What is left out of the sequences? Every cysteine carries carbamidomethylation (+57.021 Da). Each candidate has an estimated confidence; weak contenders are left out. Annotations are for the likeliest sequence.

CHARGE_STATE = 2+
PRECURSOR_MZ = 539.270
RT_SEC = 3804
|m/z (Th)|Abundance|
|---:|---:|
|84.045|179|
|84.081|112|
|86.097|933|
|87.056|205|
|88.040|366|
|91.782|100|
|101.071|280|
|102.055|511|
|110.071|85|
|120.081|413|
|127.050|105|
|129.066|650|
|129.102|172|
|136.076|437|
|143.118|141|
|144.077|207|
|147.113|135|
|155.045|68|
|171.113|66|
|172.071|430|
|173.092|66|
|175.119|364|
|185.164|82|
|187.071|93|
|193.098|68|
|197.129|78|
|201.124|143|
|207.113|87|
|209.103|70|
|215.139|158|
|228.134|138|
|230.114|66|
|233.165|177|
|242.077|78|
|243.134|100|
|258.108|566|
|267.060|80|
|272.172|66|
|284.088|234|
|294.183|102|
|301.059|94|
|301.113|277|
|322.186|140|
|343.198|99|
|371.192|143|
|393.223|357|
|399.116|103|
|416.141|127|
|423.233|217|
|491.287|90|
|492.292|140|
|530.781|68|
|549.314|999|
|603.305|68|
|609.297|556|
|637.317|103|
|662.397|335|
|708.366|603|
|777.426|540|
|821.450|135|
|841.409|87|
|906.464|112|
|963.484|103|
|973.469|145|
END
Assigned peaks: 175.12 -> y1, 322.19 -> y2, 393.22 -> y3, 492.29 -> y4, 549.31 -> y5, 662.40 -> y6, 777.43 -> y7, 906.46 -> y8, 963.48 -> y9, 172.07 -> b2, 301.11 -> b3, 416.14 -> b4, 155.05 -> b2-NH3, 284.09 -> b3-NH3, 399.12 -> b4-NH3, 87.06 -> a1, 144.08 -> a2, 143.12 -> internal LG-CO, 171.11 -> internal LG, 187.07 -> internal GE, 228.13 -> internal GVA, 84.05 -> immonium E-H2O, 86.10 -> immonium L/I, 88.04 -> immonium D, 102.06 -> immonium E, 120.08 -> immonium F
What it could be:
1. NGEDLGVAFR (confidence 0.99)
Modified residues: none | Molecular formula: C46H72N14O16 | Share of listed intensity explained: 54% | Bond coverage: 9 of 9 | Species: Mus musculus | Observed mass: 1076.525 Da | Residues the ladder does not order: none

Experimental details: Sample from Mus musculus. Digestion was done with trypsin. Fragmentation: HCD; instrument: Q Exactive.